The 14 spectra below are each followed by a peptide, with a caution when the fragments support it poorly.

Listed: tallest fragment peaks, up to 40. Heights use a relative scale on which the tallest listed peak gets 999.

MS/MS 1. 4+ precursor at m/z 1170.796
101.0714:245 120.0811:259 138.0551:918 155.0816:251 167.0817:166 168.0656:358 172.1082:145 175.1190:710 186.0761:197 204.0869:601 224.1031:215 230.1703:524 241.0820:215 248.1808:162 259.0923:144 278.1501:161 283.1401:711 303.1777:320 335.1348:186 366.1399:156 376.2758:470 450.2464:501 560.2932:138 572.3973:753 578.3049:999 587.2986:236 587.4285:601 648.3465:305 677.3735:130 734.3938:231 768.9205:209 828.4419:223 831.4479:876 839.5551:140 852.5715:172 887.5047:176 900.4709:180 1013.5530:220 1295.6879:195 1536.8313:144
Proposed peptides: unassigned

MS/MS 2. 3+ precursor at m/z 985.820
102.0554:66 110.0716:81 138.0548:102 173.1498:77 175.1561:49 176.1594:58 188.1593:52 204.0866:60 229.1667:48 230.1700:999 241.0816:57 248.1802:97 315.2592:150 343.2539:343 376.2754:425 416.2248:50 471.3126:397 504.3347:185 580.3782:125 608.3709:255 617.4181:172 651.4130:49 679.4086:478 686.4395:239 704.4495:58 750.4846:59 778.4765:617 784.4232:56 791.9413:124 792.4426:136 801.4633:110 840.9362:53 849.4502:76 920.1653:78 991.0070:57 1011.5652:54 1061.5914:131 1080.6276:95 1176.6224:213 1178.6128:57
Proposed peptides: not identified

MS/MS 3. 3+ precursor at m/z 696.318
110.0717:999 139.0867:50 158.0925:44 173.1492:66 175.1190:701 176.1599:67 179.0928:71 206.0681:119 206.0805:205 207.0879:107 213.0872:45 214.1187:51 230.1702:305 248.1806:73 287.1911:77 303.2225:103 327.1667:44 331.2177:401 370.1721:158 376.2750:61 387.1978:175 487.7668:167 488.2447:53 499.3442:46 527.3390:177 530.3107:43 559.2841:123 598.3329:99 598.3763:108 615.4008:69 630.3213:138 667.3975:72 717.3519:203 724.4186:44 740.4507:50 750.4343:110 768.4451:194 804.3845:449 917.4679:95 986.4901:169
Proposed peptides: {"[+229.1629]-TPVAS[+79.9663]THS[+79.9663]ISSAATPDR": "85%", "[+229.1629]-TPVAST[+79.9663]HS[+79.9663]ISSAATPDR": "15%"}
Modifications: a TMT 6/10/11-plex tag on the N-terminus, phosphorylation on S5 and phosphorylation on S8 | Chemical formula: C78[13C]4H138N23[15N]O35P2 | Calculated mass: 2085.9336 Da | Bond coverage: 11 of 16
Peak annotations for the leading candidate:
imm(H): 110.0717
y1-NH3: 158.0925
y1: 175.1190
PD internal: 213.0872
whole tag: 230.1702
a1: 303.2225
b1: 331.2177
y3-NH3: 370.1721
y3: 387.1978
y4: 488.2447
a3: 499.3442
b3: 527.3390
y5: 559.2841
b4: 598.3763
y6: 630.3213
b5-H3PO4: 667.3975
y7: 717.3519
b6-H3PO4: 768.4451
y8: 804.3845
y9: 917.4679
y10-H3PO4: 986.4901

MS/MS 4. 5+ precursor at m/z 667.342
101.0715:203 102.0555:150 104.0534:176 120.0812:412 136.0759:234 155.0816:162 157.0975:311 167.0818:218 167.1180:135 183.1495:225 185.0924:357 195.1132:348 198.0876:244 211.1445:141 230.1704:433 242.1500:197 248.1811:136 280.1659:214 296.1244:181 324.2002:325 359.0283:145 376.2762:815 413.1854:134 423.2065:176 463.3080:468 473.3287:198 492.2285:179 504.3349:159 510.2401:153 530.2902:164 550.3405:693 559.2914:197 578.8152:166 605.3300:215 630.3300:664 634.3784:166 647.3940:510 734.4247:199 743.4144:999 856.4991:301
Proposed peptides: unassigned

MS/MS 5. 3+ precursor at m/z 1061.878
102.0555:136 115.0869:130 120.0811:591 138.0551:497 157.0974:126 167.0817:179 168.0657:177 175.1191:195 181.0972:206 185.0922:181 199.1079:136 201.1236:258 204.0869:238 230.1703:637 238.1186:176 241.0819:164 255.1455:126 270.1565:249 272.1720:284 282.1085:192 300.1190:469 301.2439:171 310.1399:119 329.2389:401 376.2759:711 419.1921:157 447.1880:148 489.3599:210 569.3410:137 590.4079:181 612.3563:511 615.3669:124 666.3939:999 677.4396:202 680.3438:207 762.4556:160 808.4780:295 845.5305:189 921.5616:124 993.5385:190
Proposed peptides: no peptide assigned

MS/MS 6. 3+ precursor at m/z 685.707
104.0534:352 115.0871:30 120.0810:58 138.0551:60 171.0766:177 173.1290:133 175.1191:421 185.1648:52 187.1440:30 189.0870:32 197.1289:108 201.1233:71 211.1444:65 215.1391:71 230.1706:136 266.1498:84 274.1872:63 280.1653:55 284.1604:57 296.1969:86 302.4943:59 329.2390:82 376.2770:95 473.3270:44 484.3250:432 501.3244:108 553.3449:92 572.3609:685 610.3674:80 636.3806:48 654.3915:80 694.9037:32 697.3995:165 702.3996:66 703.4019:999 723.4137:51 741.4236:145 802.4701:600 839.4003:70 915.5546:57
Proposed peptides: {"[+229.1629]-VTAAMVLTSLSTS[+79.9663]PLVR": "95%"}
Modifications: a TMT 6/10/11-plex tag on the N-terminus and phosphorylation on S13 | Chemical formula: C84[13C]4H157N21[15N]O29PS | Calculated mass: 2054.1050 Da | Bond coverage: 10 of 16
Peak annotations:
imm(M): 104.0534
TS-H2O internal: 171.0766
SL-CO internal: 173.1290
y1: 175.1191
LT-CO internal: 187.1440
TS internal: 189.0870
LT-H2O internal: 197.1289
SL internal: 201.1233
PL internal: 211.1444
LT internal: 215.1391
whole tag: 230.1706
y2: 274.1872
b1: 329.2390
a3: 473.3270
y4: 484.3250
b3: 501.3244
y5-H3PO4: 553.3449
b4: 572.3609
y6-H3PO4: 654.3915
b5: 703.4019
y7-H3PO4: 741.4236
b6: 802.4701
y7: 839.4003
b7: 915.5546

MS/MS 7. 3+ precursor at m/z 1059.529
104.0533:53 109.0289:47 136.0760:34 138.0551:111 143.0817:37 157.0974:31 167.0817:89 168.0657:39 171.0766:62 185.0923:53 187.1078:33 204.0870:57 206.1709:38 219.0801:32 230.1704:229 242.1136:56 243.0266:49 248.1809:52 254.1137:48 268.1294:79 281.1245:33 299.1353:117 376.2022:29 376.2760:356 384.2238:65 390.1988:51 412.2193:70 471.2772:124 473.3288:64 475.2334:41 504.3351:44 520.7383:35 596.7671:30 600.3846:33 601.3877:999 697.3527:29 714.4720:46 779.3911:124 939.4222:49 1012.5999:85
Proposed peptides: not identified

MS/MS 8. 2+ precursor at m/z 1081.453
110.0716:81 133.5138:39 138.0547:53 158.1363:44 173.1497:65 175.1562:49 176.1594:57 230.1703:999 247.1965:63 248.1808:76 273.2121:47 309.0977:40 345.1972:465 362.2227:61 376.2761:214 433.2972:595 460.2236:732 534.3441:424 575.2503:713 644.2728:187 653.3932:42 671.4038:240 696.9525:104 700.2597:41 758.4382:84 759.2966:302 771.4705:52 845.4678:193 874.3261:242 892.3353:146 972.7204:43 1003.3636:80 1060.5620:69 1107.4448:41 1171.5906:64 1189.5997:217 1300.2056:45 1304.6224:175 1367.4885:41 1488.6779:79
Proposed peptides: {"[+229.1629]-DDDS[+79.9663]DDESQSSHTGK[+229.1629] via the M+1 peak": "99%"}
Modifications: a TMT 6/10/11-plex tag on the N-terminus, phosphorylation on S4 and a TMT 6/10/11-plex tag on K15 | Chemical formula: C76[13C]8H132N21[15N]2O41P | Calculated mass: 2159.8898 Da | Bond coverage: 12 of 14
Peak annotations:
imm(H): 110.0716
whole tag: 230.1703
b1: 345.1972
y1: 376.2761
y2: 433.2972
b2: 460.2236
y3: 534.3441
b3: 575.2503
b4-H3PO4: 644.2728
y4-H2O: 653.3932
y4: 671.4038
y5: 758.4382
b5-H3PO4: 759.2966
y6: 845.4678
b6-H3PO4: 874.3261
b7-H3PO4: 1003.3636
y8: 1060.5620
y9-H2O: 1171.5906
y9: 1189.5997
y10: 1304.6224
y12-H3PO4: 1488.6779

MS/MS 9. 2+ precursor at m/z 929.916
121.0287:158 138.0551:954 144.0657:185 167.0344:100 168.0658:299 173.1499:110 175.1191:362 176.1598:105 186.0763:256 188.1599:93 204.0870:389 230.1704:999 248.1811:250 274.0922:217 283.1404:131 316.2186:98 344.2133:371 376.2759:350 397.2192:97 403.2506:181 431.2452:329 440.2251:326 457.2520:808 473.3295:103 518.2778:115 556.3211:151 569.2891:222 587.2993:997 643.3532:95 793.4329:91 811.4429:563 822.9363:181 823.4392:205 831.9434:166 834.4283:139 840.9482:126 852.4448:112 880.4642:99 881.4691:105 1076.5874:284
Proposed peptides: {"[+229.1629]-NSSS[+79.9663]PVS[+79.9663]PASVPGQR": "95%"}
Modifications: a TMT 6/10/11-plex tag on the N-terminus, phosphorylation on S4 and phosphorylation on S7 | Chemical formula: C68[13C]4H122N21[15N]O31P2 | Calculated mass: 1857.8226 Da | Bond coverage: 8 of 14
Peak annotations:
y1: 175.1191
whole tag: 230.1704
PGQ internal: 283.1404
a1: 316.2186
b1: 344.2133
y8-H2O++: 397.2192
a2: 403.2506
b2: 431.2452
y4-NH3: 440.2251
y4: 457.2520
b3: 518.2778
y5: 556.3211
b4-H3PO4: 587.2993
y6: 643.3532
y8-H2O: 793.4329
y8: 811.4429
y9-H3PO4: 880.4642
y9-H3PO4 iso1: 881.4691
y11-H3PO4: 1076.5874

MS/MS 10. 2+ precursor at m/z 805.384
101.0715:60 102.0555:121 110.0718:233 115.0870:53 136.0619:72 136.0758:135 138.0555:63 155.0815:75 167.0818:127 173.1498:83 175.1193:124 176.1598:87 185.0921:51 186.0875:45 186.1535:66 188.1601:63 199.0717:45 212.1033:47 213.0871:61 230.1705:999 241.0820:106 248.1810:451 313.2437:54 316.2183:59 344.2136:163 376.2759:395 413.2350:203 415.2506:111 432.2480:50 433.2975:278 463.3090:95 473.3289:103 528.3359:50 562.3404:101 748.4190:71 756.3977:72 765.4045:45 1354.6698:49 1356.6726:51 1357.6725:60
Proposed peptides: {"[+229.1629]-NS[+79.9663]STYWEGK[+229.1629]": "75%", "[+229.1629]-NSS[+79.9663]TYWEGK[+229.1629]": "15%", "[+229.1629]-NSST[+79.9663]YWEGK[+229.1629]": "5%"}
Peak annotations for the leading candidate:
imm(E): 102.0555
imm(Y): 136.0758
whole tag: 230.1705
a1: 316.2183
b1: 344.2136
y1: 376.2759
b2-H3PO4: 413.2350
y2: 433.2975
y3: 562.3404
y4: 748.4190
prec-H3PO4++: 756.3977

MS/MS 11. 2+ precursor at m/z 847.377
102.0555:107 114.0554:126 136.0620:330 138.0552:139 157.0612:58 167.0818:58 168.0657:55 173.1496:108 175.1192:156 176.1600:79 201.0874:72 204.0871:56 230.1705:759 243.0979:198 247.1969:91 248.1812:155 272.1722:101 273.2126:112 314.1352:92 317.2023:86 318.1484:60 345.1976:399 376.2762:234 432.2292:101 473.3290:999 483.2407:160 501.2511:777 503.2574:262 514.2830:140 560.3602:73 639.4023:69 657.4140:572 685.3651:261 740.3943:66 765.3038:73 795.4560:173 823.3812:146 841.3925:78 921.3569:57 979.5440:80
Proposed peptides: {"[+229.1629]-DSS[+79.9663]PSSS[+79.9663]PSPK[+229.1629]": "70%", "[+229.1629]-DSS[+79.9663]PS[+79.9663]SSPSPK[+229.1629]": "15%", "[+229.1629]-DSS[+79.9663]PSS[+79.9663]SPSPK[+229.1629]": "5%"}
Peak annotations for the leading candidate:
whole tag: 230.1705
a1: 317.2023
b1: 345.1976
y1: 376.2762
b2: 432.2292
y2: 473.3290
b3-H3PO4: 501.2511
y3: 560.3602
y4-H2O: 639.4023
y4: 657.4140
b5-H2O: 765.3038

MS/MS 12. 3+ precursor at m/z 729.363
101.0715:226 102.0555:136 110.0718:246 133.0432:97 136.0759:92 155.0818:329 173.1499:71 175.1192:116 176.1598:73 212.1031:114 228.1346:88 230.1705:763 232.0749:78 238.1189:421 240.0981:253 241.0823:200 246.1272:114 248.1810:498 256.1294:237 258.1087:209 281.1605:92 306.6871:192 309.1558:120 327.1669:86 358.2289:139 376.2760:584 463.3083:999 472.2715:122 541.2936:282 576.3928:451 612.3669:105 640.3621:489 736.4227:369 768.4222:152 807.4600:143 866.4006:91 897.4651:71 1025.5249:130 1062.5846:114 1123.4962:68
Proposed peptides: {"[+229.1629]-QNS[+79.9663]VQEQPGTAC[+57.0215]LSK[+229.1629] via the M+1 peak": "99%"}
Modifications: a TMT 6/10/11-plex tag on the N-terminus, phosphorylation on S3, carbamidomethylation on C12 and a TMT 6/10/11-plex tag on K15 | Chemical formula: C82[13C]8H152N23[15N]2O33PS | Calculated mass: 2184.0652 Da | Bond coverage: 9 of 14
Peak annotations:
imm(Q): 101.0715
imm(E): 102.0555
imm(C(cam)): 133.0432
PG internal: 155.0818
VQ internal: 228.1346
whole tag: 230.1705
AC[+57.0215] internal: 232.0749
PGT-H2O internal: 238.1189
QE-H2O internal: 240.0981
PGT internal: 256.1294
QE internal: 258.1087
PGTA internal: 327.1669
b1: 358.2289
y1: 376.2760
y2: 463.3083
b2: 472.2715
b3-H3PO4: 541.2936
y3: 576.3928
b4-H3PO4: 640.3621
y4: 736.4227
b5-H3PO4: 768.4222
y5: 807.4600
b5: 866.4006
b6-H3PO4: 897.4651
b7-H3PO4: 1025.5249
y8: 1062.5846
b7: 1123.4962

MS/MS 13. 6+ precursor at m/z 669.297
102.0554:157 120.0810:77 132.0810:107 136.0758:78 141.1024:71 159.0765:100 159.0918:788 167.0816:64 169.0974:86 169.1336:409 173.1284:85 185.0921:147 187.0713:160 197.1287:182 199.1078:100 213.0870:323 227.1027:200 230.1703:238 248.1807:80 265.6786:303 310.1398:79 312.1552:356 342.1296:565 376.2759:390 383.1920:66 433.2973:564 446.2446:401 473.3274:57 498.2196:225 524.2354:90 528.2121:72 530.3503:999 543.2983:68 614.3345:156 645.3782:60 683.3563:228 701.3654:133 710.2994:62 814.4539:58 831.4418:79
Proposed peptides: unknown

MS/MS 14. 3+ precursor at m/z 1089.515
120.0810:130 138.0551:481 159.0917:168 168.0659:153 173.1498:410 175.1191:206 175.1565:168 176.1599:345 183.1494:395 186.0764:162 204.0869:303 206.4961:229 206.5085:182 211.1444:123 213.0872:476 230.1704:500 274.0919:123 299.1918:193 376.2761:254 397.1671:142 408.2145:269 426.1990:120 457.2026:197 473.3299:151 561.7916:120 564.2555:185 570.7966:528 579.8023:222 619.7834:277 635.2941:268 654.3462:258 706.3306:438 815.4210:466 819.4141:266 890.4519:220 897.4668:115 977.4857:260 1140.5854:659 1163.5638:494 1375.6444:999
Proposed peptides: not identified

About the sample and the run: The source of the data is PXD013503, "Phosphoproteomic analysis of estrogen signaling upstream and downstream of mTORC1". Derived from Homo sapiens. Cells digested with trypsin, TMT-labelled, phosphopeptide-enriched and fractionated; LC-MS/MS on a Q Exactive. The mass spectrometer was Q Exactive.